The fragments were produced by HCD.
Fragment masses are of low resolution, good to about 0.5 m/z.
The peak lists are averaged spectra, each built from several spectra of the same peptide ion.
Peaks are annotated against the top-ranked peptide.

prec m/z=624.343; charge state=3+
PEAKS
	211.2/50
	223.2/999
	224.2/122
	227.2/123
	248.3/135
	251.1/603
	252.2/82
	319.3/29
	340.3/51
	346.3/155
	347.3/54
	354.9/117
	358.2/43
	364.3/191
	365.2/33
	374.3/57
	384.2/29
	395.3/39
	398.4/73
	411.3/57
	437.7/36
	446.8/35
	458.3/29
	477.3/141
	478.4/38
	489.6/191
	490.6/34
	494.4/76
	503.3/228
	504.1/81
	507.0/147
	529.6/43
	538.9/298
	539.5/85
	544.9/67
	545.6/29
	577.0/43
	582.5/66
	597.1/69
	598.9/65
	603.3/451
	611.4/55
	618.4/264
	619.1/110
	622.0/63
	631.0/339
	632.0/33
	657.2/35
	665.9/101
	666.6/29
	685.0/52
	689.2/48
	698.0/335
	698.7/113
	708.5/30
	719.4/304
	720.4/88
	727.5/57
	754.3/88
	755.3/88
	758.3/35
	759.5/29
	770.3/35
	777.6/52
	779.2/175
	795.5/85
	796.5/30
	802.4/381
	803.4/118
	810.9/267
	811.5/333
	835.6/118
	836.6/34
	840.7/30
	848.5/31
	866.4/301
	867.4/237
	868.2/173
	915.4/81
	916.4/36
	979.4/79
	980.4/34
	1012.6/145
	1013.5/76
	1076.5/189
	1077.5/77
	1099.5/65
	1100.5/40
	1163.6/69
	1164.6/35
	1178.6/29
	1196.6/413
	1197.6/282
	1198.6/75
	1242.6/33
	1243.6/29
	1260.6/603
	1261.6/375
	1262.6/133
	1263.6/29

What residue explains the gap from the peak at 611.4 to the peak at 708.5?
The gap amounts to 97.1; the matching residue is proline (P) at residue mass 97.1.

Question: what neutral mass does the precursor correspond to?
Take the m/z, subtract 1.00728, multiply what remains by 3, and you get 1870.007 Da.

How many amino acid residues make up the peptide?
Residues: 16.

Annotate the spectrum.
223.2  a2
251.1  b2
346.3  b3-H2O
354.9  b6^2+
364.3  b3
365.2  b3 13C
374.3  y3
503.3  y4
504.1  y4 13C
538.9  y9^2+
577.0  b10^2+
582.5  y10^2+
611.4  b5
631.0  y11^2+
685.0  b12^2+
708.5  b6
719.4  y6
720.4  y6 13C
754.3  y13^2+
795.5  b7
796.5  b7 13C
810.9  y14^2+
866.4  y7
979.4  y8
980.4  y8 13C
1076.5  y9
1077.5  y9 13C
1163.6  y10
1164.6  y10 13C
1242.6  y11-H2O
1260.6  y11
1261.6  y11 13C

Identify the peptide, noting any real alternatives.
HILL(+6)KPSPIM(ox)TDEQAR
Conf.: 99%
Alternative assignments: n/a

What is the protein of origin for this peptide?
Chaperone SurA (surA, P0ABZ6), residues 289 to 304.

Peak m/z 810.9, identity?
The ion y14^2+ accounts for m/z 810.9: the last 14 residues (LLKPSPIMTDEQAR), charge 2+.

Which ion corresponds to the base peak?
m/z 223.2 is labelled a2, which refers to the first 2 residues (HI), charge 1+, minus CO.

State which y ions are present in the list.
y3, y4, y6, y7, y8, y9, y10, y11, y13 and y14.